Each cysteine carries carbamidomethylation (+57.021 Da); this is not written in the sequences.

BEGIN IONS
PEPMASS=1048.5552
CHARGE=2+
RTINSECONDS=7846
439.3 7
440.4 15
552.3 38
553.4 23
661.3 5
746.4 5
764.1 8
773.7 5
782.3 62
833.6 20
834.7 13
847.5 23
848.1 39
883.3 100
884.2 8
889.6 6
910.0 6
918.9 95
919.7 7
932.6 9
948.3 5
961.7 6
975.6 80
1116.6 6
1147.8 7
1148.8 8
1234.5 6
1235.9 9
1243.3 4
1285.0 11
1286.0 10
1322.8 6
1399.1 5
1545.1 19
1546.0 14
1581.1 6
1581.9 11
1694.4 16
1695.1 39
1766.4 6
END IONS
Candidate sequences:
  (+26)-HGFAIPAINVTSSSTAIAALE (strong)
Mods: an acetaldehyde adduct on the N-terminus
Calculated monoisotopic mass: 2095.0950 Da
Error: +0.4 ppm
Share of listed intensity explained: 44%
Backbone bonds with an ion: 8 of 20
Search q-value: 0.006
Taxon: Schizosaccharomyces pombe
Measured neutral mass: 2095.096 Da
Order not fixed by the main ion series: H1-A4, P6-I8, N9-T11, S12-A16, L20-E21
Interpreted peaks:
439.3  b4
552.3  b5
833.6  b8
834.7  b8 M+1
847.5  b17^2
883.3  b18^2
918.9  b19^2
1147.8  b11
1545.1  y16
1546.0  y16 M+1
1581.1  b16

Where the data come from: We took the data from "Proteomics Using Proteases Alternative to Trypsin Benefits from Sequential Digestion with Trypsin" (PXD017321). Source organism: Schizosaccharomyces pombe OY26. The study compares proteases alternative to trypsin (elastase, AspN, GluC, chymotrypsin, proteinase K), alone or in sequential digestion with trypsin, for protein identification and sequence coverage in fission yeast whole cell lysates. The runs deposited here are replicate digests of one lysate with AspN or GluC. Sample conditions: strain: oy26; material: whole cell lysate; extract: in-gel digest with GluC. Protease: Glu-C. Instrument: LTQ Orbitrap Elite, CID. MS2 resolution: low (0.5 m/z tolerance).